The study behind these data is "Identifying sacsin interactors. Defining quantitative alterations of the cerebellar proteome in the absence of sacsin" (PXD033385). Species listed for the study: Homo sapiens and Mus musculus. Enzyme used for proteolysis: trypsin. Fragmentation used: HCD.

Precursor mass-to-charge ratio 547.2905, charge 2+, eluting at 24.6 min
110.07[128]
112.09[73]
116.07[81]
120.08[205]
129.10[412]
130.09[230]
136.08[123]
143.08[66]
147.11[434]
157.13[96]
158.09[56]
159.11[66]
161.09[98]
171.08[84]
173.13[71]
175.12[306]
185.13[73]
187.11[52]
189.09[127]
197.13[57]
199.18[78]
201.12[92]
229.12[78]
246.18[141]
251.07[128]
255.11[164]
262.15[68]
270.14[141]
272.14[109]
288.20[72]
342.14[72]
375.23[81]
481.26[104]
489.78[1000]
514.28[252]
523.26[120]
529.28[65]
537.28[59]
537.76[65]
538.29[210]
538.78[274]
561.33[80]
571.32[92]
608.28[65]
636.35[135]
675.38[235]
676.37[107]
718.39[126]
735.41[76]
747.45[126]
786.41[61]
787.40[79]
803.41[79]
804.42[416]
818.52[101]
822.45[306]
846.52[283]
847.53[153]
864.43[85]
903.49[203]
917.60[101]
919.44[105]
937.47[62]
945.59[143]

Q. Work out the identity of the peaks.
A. y1+ at 175.12 | y4+ at 523.26 | y5+ at 636.35 | y6+ at 735.41 | y7+ at 822.45 | y8++ at 489.78 | b2+ at 272.14 | b5+ at 571.32 | b6+ at 718.39 | y1-NH3+ at 158.09 | y8-NH3++ at 481.26 | b2-NH3+ at 255.11 | b3-NH3+ at 342.14 | parent-H2O++ at 538.29 | parent-NH3++ at 538.78 | int SV-CO at 159.11 | int SV at 187.11 | Imm-R-NH3 at 112.09 | Imm-F at 120.08

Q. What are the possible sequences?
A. DRSVLFSNR
Reliability: 99%

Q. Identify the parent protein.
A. Tetratricopeptide repeat protein 1 (Ttc1, Q91Z38, Mus musculus), residues 153 to 161.

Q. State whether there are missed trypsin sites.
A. n = 1; after R2.

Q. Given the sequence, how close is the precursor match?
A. m/z (calc) = 547.2911; error = -1.1 ppm.